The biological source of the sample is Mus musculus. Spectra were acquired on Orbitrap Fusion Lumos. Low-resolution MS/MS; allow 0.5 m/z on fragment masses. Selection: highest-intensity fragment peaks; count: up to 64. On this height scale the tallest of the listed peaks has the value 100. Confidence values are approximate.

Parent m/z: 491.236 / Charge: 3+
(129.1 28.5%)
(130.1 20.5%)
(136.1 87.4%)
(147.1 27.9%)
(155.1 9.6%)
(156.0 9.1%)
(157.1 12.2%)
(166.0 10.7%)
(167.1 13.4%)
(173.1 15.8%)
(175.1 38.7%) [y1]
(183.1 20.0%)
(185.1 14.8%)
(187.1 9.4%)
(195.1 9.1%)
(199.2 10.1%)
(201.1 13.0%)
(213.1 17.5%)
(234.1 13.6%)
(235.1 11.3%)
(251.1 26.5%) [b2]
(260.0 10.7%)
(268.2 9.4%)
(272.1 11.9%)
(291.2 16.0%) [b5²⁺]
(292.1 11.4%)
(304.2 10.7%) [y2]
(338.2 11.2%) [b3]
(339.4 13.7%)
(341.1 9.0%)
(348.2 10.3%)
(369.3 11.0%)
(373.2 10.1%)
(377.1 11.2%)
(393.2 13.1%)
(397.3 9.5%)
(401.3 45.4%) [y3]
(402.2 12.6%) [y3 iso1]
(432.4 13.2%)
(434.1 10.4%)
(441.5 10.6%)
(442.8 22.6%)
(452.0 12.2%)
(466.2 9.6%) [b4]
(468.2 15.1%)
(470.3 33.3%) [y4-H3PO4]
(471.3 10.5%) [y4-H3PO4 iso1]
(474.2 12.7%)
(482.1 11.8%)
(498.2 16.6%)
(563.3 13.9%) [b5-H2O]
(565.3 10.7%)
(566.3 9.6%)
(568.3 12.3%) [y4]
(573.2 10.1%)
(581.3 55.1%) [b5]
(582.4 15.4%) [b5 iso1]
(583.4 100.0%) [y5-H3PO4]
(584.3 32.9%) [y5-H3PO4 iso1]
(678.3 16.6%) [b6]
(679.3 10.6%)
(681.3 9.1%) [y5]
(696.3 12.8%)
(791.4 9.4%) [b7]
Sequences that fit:
1. LHSQDPLLS[Phospho]PER 99%
Mods: phosphorylation on S9 | Formula: C60H99N18O23P | Calculated monoisotopic mass: 1470.6868 Da | Matched intensity: 42% | Neutral mass: 1470.686 Da | Order not shown by the fragments: L1-H2